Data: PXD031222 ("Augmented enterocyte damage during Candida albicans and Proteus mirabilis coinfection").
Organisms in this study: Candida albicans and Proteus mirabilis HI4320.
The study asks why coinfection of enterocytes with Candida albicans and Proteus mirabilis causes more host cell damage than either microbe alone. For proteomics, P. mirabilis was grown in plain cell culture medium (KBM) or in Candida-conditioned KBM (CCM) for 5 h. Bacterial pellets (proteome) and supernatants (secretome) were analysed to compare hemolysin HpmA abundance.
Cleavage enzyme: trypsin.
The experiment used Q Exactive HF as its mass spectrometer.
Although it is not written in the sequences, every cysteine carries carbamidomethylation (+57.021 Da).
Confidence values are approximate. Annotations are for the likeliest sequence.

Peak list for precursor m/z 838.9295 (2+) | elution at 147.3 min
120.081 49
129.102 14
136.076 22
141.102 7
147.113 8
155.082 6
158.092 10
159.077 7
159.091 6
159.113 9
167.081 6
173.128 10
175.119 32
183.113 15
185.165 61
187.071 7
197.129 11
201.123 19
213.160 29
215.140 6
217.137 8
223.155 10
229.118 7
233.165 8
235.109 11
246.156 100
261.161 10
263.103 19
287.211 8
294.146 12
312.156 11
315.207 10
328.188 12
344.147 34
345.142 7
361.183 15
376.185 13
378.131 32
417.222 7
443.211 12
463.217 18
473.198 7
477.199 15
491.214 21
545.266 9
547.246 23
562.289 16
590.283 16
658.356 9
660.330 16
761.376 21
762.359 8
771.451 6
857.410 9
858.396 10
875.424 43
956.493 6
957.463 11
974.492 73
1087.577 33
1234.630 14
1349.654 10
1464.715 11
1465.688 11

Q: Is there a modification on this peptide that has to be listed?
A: No modification to report.

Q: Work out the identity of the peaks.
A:
246.156,y_2
974.492,y_9
185.165,a_2
120.081,F immonium
875.424,y_8
344.147,internal LDD
1087.577,y_10
175.119,y_1
378.131,internal DDF
213.160,b_2
547.246,y_5
761.376,y_7
491.214,internal LDDF
263.103,internal DF
201.123,internal LD-28
590.283,b_5
562.289,a_5
660.330,y_6
361.183,y_3
1234.630,y_11
376.185,internal DFI
328.188,b_3
443.211,b_4
235.109,internal DF-28
1464.715,y_13
957.463,y_9-17
197.129,internal TL-18
261.161,internal FI
858.396,y_8-17
158.092,y_1-17
1349.654,y_12
857.410,y_8-18
233.165,internal FI-28
159.077,internal GE-28
229.118,internal LD
187.071,internal GE
473.198,y_4-17
956.493,y_9-18
215.140,internal TL

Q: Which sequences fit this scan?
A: VLDDFIVNTLGEDAR
Assignment confidence: near certain

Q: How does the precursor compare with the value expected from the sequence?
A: The mass error is +1.6 ppm, as the calculated m/z is 838.9281.

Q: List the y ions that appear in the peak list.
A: y1, y2, y3, y5, y6, y7, y8, y9, y10, y11, y12 and y13.

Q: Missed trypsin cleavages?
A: It has none.